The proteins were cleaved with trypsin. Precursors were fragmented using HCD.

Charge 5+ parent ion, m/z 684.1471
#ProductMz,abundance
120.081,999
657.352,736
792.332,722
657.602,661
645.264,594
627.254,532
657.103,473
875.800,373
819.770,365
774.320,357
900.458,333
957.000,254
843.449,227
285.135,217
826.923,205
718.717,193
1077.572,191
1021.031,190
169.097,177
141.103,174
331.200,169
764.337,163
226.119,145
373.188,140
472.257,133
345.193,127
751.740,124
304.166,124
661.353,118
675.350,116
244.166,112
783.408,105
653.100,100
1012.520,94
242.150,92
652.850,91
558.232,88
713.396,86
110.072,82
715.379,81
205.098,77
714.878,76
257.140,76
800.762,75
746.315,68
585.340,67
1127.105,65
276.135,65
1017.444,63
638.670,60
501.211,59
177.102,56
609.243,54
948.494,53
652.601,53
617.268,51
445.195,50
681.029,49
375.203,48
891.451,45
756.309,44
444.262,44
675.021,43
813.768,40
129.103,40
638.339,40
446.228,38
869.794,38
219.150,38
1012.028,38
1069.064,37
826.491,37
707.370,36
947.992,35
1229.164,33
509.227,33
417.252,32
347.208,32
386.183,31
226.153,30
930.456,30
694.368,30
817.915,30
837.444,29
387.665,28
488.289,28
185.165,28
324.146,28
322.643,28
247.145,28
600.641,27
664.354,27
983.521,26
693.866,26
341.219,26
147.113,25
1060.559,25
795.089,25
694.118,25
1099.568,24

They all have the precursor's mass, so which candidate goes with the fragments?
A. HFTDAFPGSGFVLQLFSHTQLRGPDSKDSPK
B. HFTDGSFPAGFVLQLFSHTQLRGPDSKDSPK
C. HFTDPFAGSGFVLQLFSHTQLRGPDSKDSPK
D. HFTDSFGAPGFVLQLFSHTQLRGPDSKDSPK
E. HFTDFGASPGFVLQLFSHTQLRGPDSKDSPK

B; HFTDGSFPAGFVLQLFSHTQLRGPDSKDSPK.

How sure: 0.99
Fragment ions:
110.07 Imm-H
120.08 Imm-F
129.10 y1-18
141.10 int(PA-28)
147.11 y1
169.10 int(PA)
177.10 int(GF-28)
205.10 int(GF)
219.15 int(FV-28)
226.12 int(PAG)
242.15 int(LQ)
244.17 y2
247.15 int(FV)
257.14 a2
276.14 int(AGF)
285.14 b2
304.17 int(GFV)
331.20 y3
341.22 int(VLQ)
373.19 int(FPAG)
375.20 int(AGFV)
386.18 b3
387.67 b7-18^2+
417.25 int(GFVL)
445.20 b8^2+
446.23 y4
472.26 int(PAGFV)
488.29 int(FVLQ)
501.21 b4
509.23 b10^2+
558.23 b5
585.34 int(PAGFVL)
600.64 y16^3+
617.27 a6
627.25 b6-18
638.34 y17^3+
638.67 y17^3+ isotope
645.26 b6
661.35 y6
664.35 y12^2+
681.03 y18^3+
714.88 y13^2+
715.38 y13^2+ isotope
718.72 y19^3+
751.74 y20^3+
764.34 a7
774.32 b7-18
783.41 y14^2+
792.33 b7
800.76 y21^3+
817.92 y15-18^2+
819.77 y22^3+
826.92 y15^2+
843.45 y23^3+
875.80 y24^3+
891.45 y16-18^2+
900.46 y16^2+
930.46 y9
947.99 y17-18^2+
948.49 y17-17^2+
957.00 y17^2+
1012.03 y18-18^2+
1012.52 y18-17^2+
1017.44 b10
1021.03 y18^2+
1069.06 y19-17^2+
1077.57 y19^2+
1127.11 y20^2+